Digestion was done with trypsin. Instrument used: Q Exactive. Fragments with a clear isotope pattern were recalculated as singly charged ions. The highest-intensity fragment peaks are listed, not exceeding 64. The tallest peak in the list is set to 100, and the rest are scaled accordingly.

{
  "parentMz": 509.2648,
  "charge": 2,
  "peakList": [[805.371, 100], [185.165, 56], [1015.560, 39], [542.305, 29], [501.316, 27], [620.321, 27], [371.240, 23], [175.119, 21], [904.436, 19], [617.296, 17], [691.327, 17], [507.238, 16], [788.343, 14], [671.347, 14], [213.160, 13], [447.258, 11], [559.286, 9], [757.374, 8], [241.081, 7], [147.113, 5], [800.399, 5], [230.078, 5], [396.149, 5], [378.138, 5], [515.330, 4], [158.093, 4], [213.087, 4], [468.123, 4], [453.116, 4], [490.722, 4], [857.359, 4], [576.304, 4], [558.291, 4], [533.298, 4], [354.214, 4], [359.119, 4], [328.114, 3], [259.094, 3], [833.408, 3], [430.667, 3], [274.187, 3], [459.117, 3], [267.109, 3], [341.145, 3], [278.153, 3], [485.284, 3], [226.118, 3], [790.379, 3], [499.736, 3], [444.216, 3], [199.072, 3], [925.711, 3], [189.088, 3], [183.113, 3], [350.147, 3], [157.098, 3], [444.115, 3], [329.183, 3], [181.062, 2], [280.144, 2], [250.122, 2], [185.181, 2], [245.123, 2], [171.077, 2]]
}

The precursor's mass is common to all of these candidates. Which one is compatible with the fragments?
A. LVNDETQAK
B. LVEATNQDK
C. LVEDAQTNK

LVNDETQAK, listed as A.

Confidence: 99%
Annotation: 805.371 [y7] | 185.165 [a2] | 904.436 [y8] | 691.327 [y6] | 788.343 [y7-NH3] | 213.160 [b2] | 447.258 [y4] | 147.113 [y1] | 230.078 [internal ND] | 576.304 [y5] | 558.291 [y5-H2O] | 359.119 [internal NDE] | 329.183 [y3-NH3] | 280.144 [y5-NH3 2+]